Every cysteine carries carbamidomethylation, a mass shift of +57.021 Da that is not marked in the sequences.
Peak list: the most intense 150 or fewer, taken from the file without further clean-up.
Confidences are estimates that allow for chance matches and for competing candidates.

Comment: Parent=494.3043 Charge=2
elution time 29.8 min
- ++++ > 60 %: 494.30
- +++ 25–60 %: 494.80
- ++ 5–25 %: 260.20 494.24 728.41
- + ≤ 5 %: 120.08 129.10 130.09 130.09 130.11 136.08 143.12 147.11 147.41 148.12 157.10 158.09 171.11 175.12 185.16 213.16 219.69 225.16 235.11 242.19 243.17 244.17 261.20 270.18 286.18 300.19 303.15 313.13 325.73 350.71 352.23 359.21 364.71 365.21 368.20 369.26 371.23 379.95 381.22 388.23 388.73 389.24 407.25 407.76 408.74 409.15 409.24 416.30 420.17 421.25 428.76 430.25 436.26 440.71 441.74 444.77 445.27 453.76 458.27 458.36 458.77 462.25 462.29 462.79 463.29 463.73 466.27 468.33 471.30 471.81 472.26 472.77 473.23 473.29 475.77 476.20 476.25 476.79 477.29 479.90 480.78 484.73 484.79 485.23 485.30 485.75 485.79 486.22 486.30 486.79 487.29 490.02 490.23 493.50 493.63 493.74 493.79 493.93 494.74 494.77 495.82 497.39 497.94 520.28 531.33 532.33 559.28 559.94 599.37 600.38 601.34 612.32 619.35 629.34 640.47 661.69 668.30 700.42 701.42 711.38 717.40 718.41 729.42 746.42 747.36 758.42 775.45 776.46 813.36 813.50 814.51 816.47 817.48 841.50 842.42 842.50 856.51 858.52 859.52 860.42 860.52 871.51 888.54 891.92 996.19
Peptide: VLRVMEIK
Confidence: near certain, 99%
Runners-up: none in contention
Elemental formula: C44H82N12O11S
Mass error: -0.6 ppm
Explained intensity: 88%
Observed mass: 986.594 Da
Marked peaks: 494.30 -> p^2+; 494.80 -> p^2+ M+1; 728.41 -> b6; 260.20 -> y2; 841.50 -> b7; 147.11 -> y1; 729.42 -> b6 M+1; 129.10 -> y1-H2O; 842.50 -> b7 M+1; 130.09 -> y1-NH3; 485.79 -> p-NH3^2+; 261.20 -> y2 M+1; 364.71 -> b6^2+; 599.37 -> b5; 242.19 -> y2-H2O; 813.50 -> a7; 700.42 -> a6; 485.30 -> p-H2O^2+; 369.26 -> b3; 185.16 -> a2; 619.35 -> y5; 486.30 -> p-NH3^2+ M+1; 213.16 -> b2; 775.45 -> y6; 758.42 -> y6-NH3; 814.51 -> a7 M+1; 389.24 -> y3; 600.38 -> b5 M+1; 520.28 -> y4; 365.21 -> b6^2+ M+1; 148.12 -> y1 M+1; 371.23 -> y3-H2O; 468.33 -> b4; 701.42 -> a6 M+1; 130.11 -> y1-H2O M+1; 444.77 -> y7^2+; 888.54 -> y7; 871.51 -> y7-NH3; 243.17 -> y2-NH3; 421.25 -> b7^2+; 776.46 -> y6 M+1; 711.38 -> b6-NH3; 352.23 -> b3-NH3; 388.23 -> y6^2+; 388.73 -> y6^2+ M+1; 300.19 -> b5^2+
Likely co-fragmented peptide: AVVWDLRK (2+, m/z 493.79): 171.11 -> b2; 270.18 -> b3; 416.30 -> y3; 531.33 -> y4; 717.40 -> y5; 816.47 -> y6

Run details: Experimental condition: run type: standard. Fragmented by HCD. The peptides are synthetic standards.